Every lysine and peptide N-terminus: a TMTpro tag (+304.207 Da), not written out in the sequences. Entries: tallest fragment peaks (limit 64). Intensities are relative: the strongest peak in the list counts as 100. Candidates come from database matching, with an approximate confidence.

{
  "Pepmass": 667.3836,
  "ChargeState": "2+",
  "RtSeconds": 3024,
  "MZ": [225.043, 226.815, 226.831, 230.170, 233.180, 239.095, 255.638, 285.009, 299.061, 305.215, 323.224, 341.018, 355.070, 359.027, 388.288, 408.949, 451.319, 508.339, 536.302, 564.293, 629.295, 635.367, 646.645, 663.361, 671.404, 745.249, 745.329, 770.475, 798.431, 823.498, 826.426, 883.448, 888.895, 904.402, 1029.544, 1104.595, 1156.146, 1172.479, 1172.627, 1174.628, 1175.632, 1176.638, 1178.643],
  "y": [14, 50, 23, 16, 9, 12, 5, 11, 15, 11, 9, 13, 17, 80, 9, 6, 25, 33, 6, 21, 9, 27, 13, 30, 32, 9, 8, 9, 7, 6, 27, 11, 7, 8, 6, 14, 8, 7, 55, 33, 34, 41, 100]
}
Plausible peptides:
1. AAESYGK	likely
Precursor neutral mass: 1332.753 Da
Explained peaks: 305.22 cleaved tag; 451.32 y1; 508.34 y2; 635.37 a4; 663.36 b4; 671.40 y3; 798.43 a5; 826.43 b5; 883.45 b6

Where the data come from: Sample origin: Bdellovibrio bacteriovorus HD100. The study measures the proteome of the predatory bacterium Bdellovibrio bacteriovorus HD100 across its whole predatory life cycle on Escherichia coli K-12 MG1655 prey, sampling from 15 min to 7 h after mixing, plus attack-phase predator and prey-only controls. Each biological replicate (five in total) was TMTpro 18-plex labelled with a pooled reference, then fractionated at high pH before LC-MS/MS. Experimental condition: strain: HD100 and K-12 MG1655; material: cell pellet; genotype: wild type; medium: Ca/HEPES buffer. Protease: trypsin. Mass spectrometer: Orbitrap Fusion Lumos.